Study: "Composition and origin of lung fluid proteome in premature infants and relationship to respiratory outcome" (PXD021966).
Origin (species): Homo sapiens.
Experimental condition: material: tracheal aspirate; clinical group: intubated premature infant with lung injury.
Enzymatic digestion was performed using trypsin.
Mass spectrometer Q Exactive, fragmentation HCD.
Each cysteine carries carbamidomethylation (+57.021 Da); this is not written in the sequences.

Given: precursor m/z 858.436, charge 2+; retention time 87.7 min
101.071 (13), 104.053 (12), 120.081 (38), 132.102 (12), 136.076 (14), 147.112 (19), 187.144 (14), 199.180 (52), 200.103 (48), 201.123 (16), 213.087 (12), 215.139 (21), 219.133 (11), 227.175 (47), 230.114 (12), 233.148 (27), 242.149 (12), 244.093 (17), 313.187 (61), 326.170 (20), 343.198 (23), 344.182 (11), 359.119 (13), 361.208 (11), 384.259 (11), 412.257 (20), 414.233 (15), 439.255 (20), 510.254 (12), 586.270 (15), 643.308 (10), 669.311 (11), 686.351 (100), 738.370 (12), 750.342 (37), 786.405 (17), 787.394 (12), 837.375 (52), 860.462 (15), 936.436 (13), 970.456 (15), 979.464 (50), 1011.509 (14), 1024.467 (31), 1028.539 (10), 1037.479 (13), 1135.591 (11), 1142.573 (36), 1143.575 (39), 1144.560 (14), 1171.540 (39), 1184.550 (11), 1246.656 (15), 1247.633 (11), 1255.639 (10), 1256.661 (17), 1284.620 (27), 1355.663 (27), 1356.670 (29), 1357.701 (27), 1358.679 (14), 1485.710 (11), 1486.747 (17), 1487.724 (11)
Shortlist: {"DLSSHQLNEFLAQTL": 0.99}
PTMs: none
Formula: C75H118N20O26
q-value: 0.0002
Protein match: Leukotriene A-4 hydrolase (LTA4H, P09960)
Taxon: Homo sapiens
Residues the ladder does not order: D1-L2, S3-E9
Fragment ions: 132.102: y1, 233.148: y2, 361.208: y3, 1487.724: y13, 1024.467: b9, 1171.540: b10, 586.270: b10(2+), 1284.620: b11, 1355.663: b12, 215.139: y2-18, 343.198: y3-18, 344.182: y3-17, 414.233: y4-18, 201.123: a2, 313.187: internal-LAQ, 101.071: Q immonium, 120.081: F immonium, 1356.670: b12+i